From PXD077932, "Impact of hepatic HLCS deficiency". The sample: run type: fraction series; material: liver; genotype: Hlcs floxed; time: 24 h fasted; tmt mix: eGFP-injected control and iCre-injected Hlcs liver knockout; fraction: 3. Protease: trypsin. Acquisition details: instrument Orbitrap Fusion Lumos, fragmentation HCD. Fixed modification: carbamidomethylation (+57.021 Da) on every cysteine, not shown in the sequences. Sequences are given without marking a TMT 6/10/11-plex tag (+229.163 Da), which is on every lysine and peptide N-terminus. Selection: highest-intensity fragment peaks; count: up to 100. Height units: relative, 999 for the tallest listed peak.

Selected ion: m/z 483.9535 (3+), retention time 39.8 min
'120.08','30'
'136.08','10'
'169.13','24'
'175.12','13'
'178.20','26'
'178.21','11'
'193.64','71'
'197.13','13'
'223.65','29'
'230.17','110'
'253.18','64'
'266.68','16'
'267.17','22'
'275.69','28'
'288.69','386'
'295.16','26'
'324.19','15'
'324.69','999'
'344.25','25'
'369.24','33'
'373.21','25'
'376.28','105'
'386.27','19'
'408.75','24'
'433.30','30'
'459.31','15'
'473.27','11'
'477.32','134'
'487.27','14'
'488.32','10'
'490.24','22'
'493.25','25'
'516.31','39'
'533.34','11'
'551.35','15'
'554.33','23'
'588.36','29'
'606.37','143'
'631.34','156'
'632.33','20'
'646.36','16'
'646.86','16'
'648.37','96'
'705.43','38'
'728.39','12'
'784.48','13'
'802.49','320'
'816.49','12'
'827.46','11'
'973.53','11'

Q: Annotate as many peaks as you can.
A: F immonium 120.08; int(PV-CO) 169.13; b(1)^2+ 193.64; int(PV) 197.13; whole tag 230.17; b(2)^2+ 267.17; b(3)^2+ 324.69; b(4)^2+ 373.21; y(1) 376.28; b(1) 386.27; y(2)-H2O 459.31; y(2) 477.32; b(6)^2+ 487.27; b(2)-NH3 516.31; b(2) 533.34; y(3)-H2O 588.36; y(3) 606.37; b(3)-NH3 631.34; b(3) 648.37; y(4) 705.43; b(4)-NH3 728.39; y(5)-H2O 784.48; y(5) 802.49; b(5)-NH3 827.46; b(6) 973.53

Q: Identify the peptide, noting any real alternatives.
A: RFDPVETK (very high)

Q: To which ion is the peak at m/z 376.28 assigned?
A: The peak at m/z 376.28 is assigned to y(1), which represents the last residue (K), charge 1+.